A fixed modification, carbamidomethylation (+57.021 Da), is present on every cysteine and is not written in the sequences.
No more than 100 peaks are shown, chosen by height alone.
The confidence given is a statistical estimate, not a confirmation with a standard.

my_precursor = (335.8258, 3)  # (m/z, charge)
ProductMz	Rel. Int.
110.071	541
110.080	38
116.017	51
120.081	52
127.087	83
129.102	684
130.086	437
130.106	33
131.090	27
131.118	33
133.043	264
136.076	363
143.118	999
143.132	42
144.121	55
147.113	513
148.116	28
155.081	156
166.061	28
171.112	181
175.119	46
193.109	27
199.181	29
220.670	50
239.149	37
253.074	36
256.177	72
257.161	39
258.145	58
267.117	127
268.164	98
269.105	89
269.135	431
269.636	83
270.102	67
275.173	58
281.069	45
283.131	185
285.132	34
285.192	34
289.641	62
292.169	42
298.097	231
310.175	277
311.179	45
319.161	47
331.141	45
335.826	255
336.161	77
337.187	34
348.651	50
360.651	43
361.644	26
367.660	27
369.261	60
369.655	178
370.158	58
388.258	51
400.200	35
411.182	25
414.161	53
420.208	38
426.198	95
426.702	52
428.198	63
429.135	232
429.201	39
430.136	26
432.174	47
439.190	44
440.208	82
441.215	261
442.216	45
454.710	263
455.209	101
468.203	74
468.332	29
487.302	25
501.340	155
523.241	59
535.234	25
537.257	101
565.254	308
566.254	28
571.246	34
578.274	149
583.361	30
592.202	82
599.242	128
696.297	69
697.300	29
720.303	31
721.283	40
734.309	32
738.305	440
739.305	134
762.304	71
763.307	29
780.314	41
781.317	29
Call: PGLCHMYK (prob. 99%)
Molecular formula: C44H68N12O11S2
Monoisotopic mass: 1004.4572 Da
Error: -1.6 ppm
Matched intensity: 76%
Bond coverage: 7 of 7
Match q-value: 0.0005
Protein match: Isoform 4 of Myelin basic protein (Mbp, P04370-4)
Taxon: Mus musculus
Neutral mass: 1004.456 Da
Peak annotations: 110.071 imm. H; 127.087 a2; 129.102 y1-18; 130.086 y1-17; 130.106 y1-18 13C; 131.090 y1-17 13C; 133.043 imm. C(cam); 136.076 imm. Y; 143.118 int(GL-28); 144.121 int(GL-28) 13C; 147.113 y1; 148.116 y1 13C; 155.081 b2; 171.112 int(GL); 268.164 b3; 269.105 int(HM); 270.102 int(CH-28); 283.131 b5^2; 289.641 y4^2; 298.097 int(CH); 310.175 y2; 311.179 y2 13C; 331.141 int(GLC); 335.826 p^3; 336.161 p^3 13C; 348.651 b6^2; 369.655 y5^2; 370.158 y5^2 13C; 400.200 a4; 411.182 int(LCH); 426.198 y6^2; 426.702 y6^2 13C; 428.198 b4; 429.135 int(CHM); 429.201 b4 13C; 430.136 int(CHM) 13C; 441.215 y3; 442.216 y3 13C; 454.710 y7^2; 455.209 y7^2 13C; 468.203 int(GLCH); 537.257 a5; 565.254 b5; 566.254 b5 13C; 578.274 y4; 592.202 int(CHMY); 696.297 b6; 697.300 b6 13C; 721.283 y5-17; 738.305 y5; 739.305 y5 13C

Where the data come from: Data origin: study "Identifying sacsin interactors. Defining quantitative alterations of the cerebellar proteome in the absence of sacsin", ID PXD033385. The study covers Homo sapiens and Mus musculus. Recorded for this sample: strain: C57BL/6; material: cerebellum; genotype: wild type; extract: whole tissue lysate (8 M urea); method: Orbitrap Exploris 480. For digestion, trypsin was used. Fragmentation was carried out by HCD.